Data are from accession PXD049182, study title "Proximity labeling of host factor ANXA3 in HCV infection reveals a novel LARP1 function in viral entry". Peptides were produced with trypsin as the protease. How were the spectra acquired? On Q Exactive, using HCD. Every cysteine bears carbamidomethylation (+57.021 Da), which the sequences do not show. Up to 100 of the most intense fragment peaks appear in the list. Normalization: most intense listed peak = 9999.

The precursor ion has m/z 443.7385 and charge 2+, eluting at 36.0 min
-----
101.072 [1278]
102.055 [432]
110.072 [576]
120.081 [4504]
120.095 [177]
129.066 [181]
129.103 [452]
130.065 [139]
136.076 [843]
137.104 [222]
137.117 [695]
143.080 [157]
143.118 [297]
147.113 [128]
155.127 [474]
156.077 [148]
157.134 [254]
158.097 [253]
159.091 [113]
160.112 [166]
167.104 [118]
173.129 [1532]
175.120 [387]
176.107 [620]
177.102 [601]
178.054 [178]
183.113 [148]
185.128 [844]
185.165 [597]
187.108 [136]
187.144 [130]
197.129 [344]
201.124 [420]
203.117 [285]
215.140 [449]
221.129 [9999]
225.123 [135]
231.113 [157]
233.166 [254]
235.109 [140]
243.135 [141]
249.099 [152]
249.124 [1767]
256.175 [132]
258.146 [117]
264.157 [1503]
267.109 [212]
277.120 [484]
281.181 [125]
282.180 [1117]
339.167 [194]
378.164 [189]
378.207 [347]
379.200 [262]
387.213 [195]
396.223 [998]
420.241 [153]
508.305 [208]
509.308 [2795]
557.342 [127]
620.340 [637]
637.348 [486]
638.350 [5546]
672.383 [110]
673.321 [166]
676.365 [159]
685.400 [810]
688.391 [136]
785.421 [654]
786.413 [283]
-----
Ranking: {"TFITYNK": "moderate"}
Measured neutral mass: 885.462 Da
Fragment ions: Imm-F = 120.08, y1-H2O = 129.10, Imm-Y = 136.08, y1 = 147.11, int. IT-CO = 187.14, int. IT-H2O = 197.13, int. IT = 215.14, a2 = 221.13, b2-H2O = 231.11, b2 = 249.12, y5-H2O = 620.34, y5 = 638.35, y6 = 785.42